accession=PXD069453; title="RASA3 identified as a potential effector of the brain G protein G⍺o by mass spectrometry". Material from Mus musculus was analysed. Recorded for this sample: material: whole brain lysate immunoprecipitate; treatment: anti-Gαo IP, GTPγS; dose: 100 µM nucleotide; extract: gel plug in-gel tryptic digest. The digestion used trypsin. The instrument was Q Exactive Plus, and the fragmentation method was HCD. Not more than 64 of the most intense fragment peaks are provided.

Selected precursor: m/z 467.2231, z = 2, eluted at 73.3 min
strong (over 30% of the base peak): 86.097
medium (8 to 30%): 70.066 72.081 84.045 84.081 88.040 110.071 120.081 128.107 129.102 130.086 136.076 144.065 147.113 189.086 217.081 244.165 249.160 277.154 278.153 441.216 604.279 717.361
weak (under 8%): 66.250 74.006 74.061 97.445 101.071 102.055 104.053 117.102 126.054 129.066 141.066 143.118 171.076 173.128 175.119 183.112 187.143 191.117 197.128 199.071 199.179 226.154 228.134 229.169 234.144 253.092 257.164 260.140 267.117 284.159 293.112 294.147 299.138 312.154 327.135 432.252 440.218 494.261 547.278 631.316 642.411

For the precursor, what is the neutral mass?
Result 932.432 Da; calc: (m/z − 1.00728) × 2.

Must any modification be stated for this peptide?
None to report.

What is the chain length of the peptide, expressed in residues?
It contains 7 residues.

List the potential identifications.
- DTLYYMK (prob. 99%)

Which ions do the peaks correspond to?
T immonium 74.061
K-NH3 immonium 84.081
L/I immonium 86.097
a1 88.040
M immonium 104.053
y1-H2O 129.102
y1-NH3 130.086
Y immonium 136.076
y1 147.113
a2 189.086
b2-H2O 199.071
b2 217.081
int(LY-CO) 249.160
y2-H2O 260.140
int(LY) 277.154
y2 278.153
int(YY-CO) 299.138
b3-H2O 312.154
int(YY) 327.135
int(LYY) 440.218
y3 441.216
y4 604.279
y5 717.361

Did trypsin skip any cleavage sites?
There are none.

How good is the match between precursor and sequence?
theoretical_mz=467.2230; error=+0.3 ppm.

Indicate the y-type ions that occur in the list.
y1, y2, y3, y4 and y5.

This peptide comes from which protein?
Phosphatidylinositol 4-kinase alpha (Pi4ka, E9Q3L2), residues 386 to 392.